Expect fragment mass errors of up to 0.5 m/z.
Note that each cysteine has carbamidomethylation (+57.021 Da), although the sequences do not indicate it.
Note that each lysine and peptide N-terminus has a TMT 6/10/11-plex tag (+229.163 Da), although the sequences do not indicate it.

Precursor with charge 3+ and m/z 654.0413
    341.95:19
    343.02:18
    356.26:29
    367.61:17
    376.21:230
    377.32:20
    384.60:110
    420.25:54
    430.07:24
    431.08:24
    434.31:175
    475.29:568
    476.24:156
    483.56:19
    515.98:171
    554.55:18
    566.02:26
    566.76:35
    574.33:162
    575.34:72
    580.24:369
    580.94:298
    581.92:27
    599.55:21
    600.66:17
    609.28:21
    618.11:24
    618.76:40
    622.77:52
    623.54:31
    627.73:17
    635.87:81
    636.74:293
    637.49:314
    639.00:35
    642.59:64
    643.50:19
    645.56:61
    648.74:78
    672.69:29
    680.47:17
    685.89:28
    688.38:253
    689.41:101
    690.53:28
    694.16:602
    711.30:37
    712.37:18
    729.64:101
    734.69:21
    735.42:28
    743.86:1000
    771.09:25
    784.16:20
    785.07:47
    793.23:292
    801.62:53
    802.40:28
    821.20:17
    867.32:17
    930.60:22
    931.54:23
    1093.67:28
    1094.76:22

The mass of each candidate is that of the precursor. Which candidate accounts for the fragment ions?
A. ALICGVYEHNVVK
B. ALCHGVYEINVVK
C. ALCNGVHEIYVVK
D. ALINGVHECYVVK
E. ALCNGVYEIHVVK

Candidate B.

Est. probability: 0.99
Annotated peaks:
b4^2+: 356.26
y1: 376.21
y1 isotope: 377.32
b5^2+: 384.60
b6^2+: 434.31
y2: 475.29
y2 isotope: 476.24
b7^2+: 515.98
y3: 574.33
y3 isotope: 575.34
b8^2+: 580.24
b9^2+: 636.74
y4: 688.38
y4 isotope: 689.41
y10^2+ or b10^2+: 694.16
b4: 711.30
b4 isotope: 712.37
b11^2+: 743.86
b12^2+: 793.23
y5: 801.62
y6: 930.60
y7: 1093.67
y7 isotope: 1094.76